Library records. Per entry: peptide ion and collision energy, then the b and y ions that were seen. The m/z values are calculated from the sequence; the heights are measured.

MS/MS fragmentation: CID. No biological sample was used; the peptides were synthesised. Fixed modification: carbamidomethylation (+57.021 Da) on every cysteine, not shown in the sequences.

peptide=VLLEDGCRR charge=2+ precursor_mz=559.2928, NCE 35
picco 175.119 int. 150 (y1)
picco 213.160 int. 280 (b2)
picco 274.640 int. 999 (y4²⁺)
picco 326.244 int. 110 (b3)
picco 331.220 int. 30 (y2)
picco 332.153 int. 400 (y5²⁺)
picco 396.674 int. 70 (y6²⁺)
picco 453.217 int. 210 (y7²⁺)
picco 455.286 int. 80 (b4)
picco 472.237 int. 70 (b8²⁺)
picco 491.251 int. 40 (y3)
picco 509.759 int. 160 (y8²⁺)
picco 548.272 int. 889 (y4)
picco 570.313 int. 130 (b5)
picco 627.335 int. 20 (b6)
picco 663.299 int. 90 (y5)
picco 787.365 int. 30 (b7)
picco 792.342 int. 30 (y6)
picco 905.426 int. 20 (y7)
picco 943.467 int. 130 (b8)

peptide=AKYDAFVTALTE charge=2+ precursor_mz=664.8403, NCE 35
picco 200.139 int. 20 (b2)
picco 249.108 int. 450 (y2)
picco 362.192 int. 140 (y3)
picco 363.203 int. 30 (b3)
picco 433.229 int. 100 (y4)
picco 478.230 int. 100 (b4)
picco 484.248 int. 20 (b9²⁺)
picco 534.277 int. 669 (y5)
picco 540.790 int. 80 (b10²⁺)
picco 549.267 int. 220 (b5)
picco 591.314 int. 420 (b11²⁺)
picco 633.345 int. 410 (y6)
picco 696.335 int. 490 (b6)
picco 780.414 int. 180 (y7)
picco 795.404 int. 999 (b7)
picco 851.451 int. 50 (y8)
picco 896.451 int. 280 (b8)
picco 966.478 int. 20 (y9)
picco 967.488 int. 310 (b9)
picco 1080.572 int. 899 (b10)
picco 1129.541 int. 80 (y10)
picco 1181.620 int. 210 (b11)

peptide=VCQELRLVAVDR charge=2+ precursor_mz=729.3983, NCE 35
picco 260.106 int. 40 (b2)
picco 290.146 int. 40 (y2)
picco 388.165 int. 30 (b3)
picco 389.214 int. 50 (y3)
picco 414.756 int. 10 (y7²⁺)
picco 450.242 int. 10 (b7²⁺)
picco 460.251 int. 180 (y4)
picco 471.298 int. 310 (y8²⁺)
picco 499.776 int. 30 (b8²⁺)
picco 517.208 int. 30 (b4)
picco 535.819 int. 30 (y9²⁺)
picco 559.320 int. 130 (y5)
picco 584.829 int. 20 (b10²⁺)
picco 599.849 int. 90 (y10²⁺)
picco 630.292 int. 20 (b5)
picco 672.404 int. 250 (y6)
picco 679.864 int. 50 (y11²⁺)
picco 786.393 int. 100 (b6)
picco 899.477 int. 70 (b7)
picco 941.589 int. 20 (y8)
picco 998.545 int. 180 (b8)
picco 1069.582 int. 130 (b9)
picco 1070.632 int. 70 (y9)
picco 1168.651 int. 140 (b10)
picco 1283.678 int. 999 (b11)

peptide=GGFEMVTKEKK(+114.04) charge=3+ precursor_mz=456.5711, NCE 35
picco 262.119 int. 20 (b3)
picco 323.698 int. 10 (y4²⁺)
picco 374.222 int. 20 (y5²⁺)
picco 391.161 int. 10 (b4)
picco 423.756 int. 30 (y6²⁺)
picco 489.276 int. 100 (y7²⁺)
picco 518.293 int. 20 (y3)
picco 554.279 int. 280 (b10²⁺)
picco 627.332 int. 999 (y9²⁺)
picco 655.842 int. 50 (y10²⁺)

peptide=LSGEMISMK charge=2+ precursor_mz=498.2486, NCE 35
picco 201.123 int. 210 (b2)
picco 278.153 int. 20 (y2)
picco 365.185 int. 200 (y3)
picco 369.680 int. 20 (y6²⁺)
picco 387.187 int. 70 (b4)
picco 398.191 int. 20 (y7²⁺)
picco 441.707 int. 30 (y8²⁺)
picco 478.269 int. 80 (y4)
picco 518.228 int. 40 (b5)
picco 609.310 int. 180 (y5)
picco 631.312 int. 100 (b6)
picco 718.344 int. 20 (b7)
picco 738.352 int. 50 (y6)
picco 795.374 int. 999 (y7)
picco 849.384 int. 30 (b8)
picco 882.406 int. 370 (y8)

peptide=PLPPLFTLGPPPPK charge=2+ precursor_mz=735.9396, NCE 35
picco 535.324 int. 10 (y5)
picco 592.345 int. 10 (y6)
picco 630.871 int. 999 (y12²⁺)
picco 1163.682 int. 20 (y11)
picco 1260.735 int. 30 (y12)

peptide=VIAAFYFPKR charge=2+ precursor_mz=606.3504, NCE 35
picco 175.119 int. 20 (y1)
picco 213.160 int. 150 (b2)
picco 284.197 int. 170 (b3)
picco 303.214 int. 10 (y2)
picco 355.234 int. 110 (b4)
picco 400.267 int. 230 (y3)
picco 429.237 int. 100 (y6²⁺)
picco 464.756 int. 190 (y7²⁺)
picco 500.274 int. 999 (y8²⁺)
picco 502.302 int. 90 (b5)
picco 547.335 int. 400 (y4)
picco 556.816 int. 180 (y9²⁺)
picco 665.366 int. 90 (b6)
picco 710.398 int. 629 (y5)
picco 812.434 int. 70 (b7)
picco 857.467 int. 599 (y6)
picco 928.504 int. 220 (y7)
picco 999.541 int. 589 (y8)
picco 1037.582 int. 20 (b9)